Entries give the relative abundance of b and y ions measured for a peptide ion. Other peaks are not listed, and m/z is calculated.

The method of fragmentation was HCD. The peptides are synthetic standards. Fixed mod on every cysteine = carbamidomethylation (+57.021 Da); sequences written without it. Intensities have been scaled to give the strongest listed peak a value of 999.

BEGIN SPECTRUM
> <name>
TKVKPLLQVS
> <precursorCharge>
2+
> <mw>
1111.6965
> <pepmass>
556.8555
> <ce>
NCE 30
106.050|130 (y1)
205.118|450 (y2)
230.150|539 (b2)
329.218|290 (b3)
333.177|80 (y3)
390.771|70 (b7++)
454.800|999 (b8++)
457.313|140 (b4)
504.334|450 (b9++)
506.332|30 (y9++)
656.398|190 (y6)
667.450|90 (b6)
780.534|300 (b7)
784.493|150 (y7)
883.561|330 (y8)
908.593|729 (b8)
1007.661|20 (b9)
END SPECTRUM

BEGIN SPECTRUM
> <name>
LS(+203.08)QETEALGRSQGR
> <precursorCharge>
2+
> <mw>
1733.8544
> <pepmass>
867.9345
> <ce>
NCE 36
175.119|400 (y1)
422.741|699 (y8++)
447.231|440 (y4)
537.786|460 (y10++)
602.307|100 (y11++)
811.392|160 (y13++)
844.475|140 (y8)
1375.670|999 (b11)
END SPECTRUM

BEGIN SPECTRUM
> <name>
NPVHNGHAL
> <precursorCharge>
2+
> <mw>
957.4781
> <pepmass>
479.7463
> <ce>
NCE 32
132.102|90 (y1)
203.139|240 (y2)
212.103|200 (b2)
311.171|240 (b3)
324.664|300 (y6++)
340.198|150 (y3)
374.198|80 (y7++)
378.680|490 (b7++)
397.219|90 (y4)
414.199|140 (b8++)
422.725|440 (y8++)
511.262|320 (y5)
619.295|90 (b6)
648.321|999 (y6)
747.390|210 (y7)
756.354|70 (b7)
END SPECTRUM

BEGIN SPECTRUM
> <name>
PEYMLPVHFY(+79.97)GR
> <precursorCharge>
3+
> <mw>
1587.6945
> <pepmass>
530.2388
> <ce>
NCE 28
175.119|30 (y1)
227.103|619 (b2)
380.152|689 (y5++)
390.166|160 (b3)
475.170|70 (y3)
478.213|889 (y7++)
521.206|60 (b4)
534.755|519 (y8++)
600.275|190 (y9++)
622.238|509 (y4)
634.291|230 (b5)
681.807|999 (y10++)
746.328|320 (y11++)
759.297|500 (y5)
858.366|130 (y6)
955.419|969 (y7)
1068.503|70 (y8)
END SPECTRUM

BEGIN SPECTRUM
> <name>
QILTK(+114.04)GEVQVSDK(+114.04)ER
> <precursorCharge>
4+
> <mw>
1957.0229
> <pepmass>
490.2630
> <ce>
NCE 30
175.119|140 (y1)
242.150|90 (b2)
273.653|30 (y3++)
304.162|130 (y2)
331.167|30 (y4++)
355.234|20 (b3)
374.683|140 (y5++)
424.217|70 (y6++)
442.745|20 (b7++)
488.246|40 (y7++)
492.280|20 (b8++)
501.590|20 (y11+++)
535.273|20 (y12+++)
537.781|60 (y8++)
546.299|210 (y3)
572.967|10 (y13+++)
602.302|50 (y9++)
630.813|70 (y10++)
661.326|390 (y4)
748.358|999 (y5)
751.882|30 (y11++)
802.405|50 (y12++)
847.427|420 (y6)
975.485|100 (y7)
983.552|10 (b8)
1074.554|20 (y8)
END SPECTRUM

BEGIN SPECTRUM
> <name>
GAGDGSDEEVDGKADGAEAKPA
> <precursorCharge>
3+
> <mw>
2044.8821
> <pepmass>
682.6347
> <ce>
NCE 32
129.066|340 (b2)
186.087|130 (b3)
187.108|999 (y2)
301.114|120 (b4)
315.203|80 (y3)
358.136|20 (b5)
386.240|50 (y4)
445.168|20 (b6)
479.254|10 (y10++)
507.764|60 (y11++)
515.282|20 (y5)
560.195|20 (b7)
565.278|70 (y12++)
614.812|60 (y13++)
643.341|60 (y7)
679.333|60 (y14++)
743.855|40 (y15++)
758.368|30 (y8)
801.368|60 (y16++)
829.405|70 (y9)
844.884|40 (y17++)
873.395|90 (y18++)
930.908|30 (y19++)
959.419|80 (y20++)
1014.521|30 (y11)
1129.548|30 (y12)
1228.617|10 (y13)
END SPECTRUM

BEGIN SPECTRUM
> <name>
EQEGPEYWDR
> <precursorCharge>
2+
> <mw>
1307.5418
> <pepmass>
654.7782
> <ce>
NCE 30
175.119|370 (y1)
258.108|260 (b2)
290.146|300 (y2)
387.151|40 (b3)
433.196|380 (y6++)
461.706|80 (y7++)
476.225|689 (y3)
526.228|10 (y8++)
639.289|729 (y4)
865.384|669 (y6)
922.405|999 (y7)
1051.448|759 (y8)
END SPECTRUM